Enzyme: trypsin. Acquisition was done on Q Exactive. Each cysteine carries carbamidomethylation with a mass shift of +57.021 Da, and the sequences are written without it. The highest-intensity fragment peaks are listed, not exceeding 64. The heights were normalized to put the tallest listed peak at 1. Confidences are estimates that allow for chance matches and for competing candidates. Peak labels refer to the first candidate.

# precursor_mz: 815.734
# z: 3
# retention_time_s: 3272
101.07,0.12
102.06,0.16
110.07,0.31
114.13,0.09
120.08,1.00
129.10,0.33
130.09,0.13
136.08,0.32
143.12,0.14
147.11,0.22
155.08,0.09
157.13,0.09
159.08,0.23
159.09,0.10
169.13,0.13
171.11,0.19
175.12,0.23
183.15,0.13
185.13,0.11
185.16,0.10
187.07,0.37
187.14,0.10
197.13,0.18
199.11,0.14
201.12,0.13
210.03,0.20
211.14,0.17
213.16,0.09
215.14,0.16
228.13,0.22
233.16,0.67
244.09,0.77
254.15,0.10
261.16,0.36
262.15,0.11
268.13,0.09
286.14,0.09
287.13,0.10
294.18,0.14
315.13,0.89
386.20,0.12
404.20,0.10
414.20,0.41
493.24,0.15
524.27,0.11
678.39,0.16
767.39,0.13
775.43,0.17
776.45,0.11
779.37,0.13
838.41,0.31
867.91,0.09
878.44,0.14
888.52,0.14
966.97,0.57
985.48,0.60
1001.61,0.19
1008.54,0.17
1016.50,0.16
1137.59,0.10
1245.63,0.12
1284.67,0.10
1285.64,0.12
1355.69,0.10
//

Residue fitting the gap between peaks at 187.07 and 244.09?
Measured gap 57.02 versus residue mass 57.02: a match to glycine (G).

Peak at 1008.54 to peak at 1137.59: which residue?
The peaks are 129.05 apart, matching glutamate (E) with residue mass 129.04.

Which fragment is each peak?
y1 at 147.11, y4 at 524.27, y6 at 767.39, y9 at 1008.54, y10 at 1137.59, y12 at 1355.69, y15^2+ at 867.91, y17^2+ at 966.97, y18^2+ at 1016.50, b2 at 187.07, b3 at 244.09, b4 at 315.13, b5 at 414.20, y1-H2O at 129.10, y1-NH3 at 130.09, a2 at 159.08, a4 at 287.13, a5 at 386.20, AV-CO internal at 143.12, AI-CO internal at 157.13, VP-CO internal at 169.13, AV internal at 171.11, AI internal at 185.13, VP internal at 197.13, PT internal at 199.11, GAV internal at 228.13, PTS-H2O internal at 268.13, PTS internal at 286.14, immonium E at 102.06, immonium F at 120.08, immonium Y at 136.08

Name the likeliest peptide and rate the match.
DAGAVVPTSYEAFEGAIKDTFEK 98%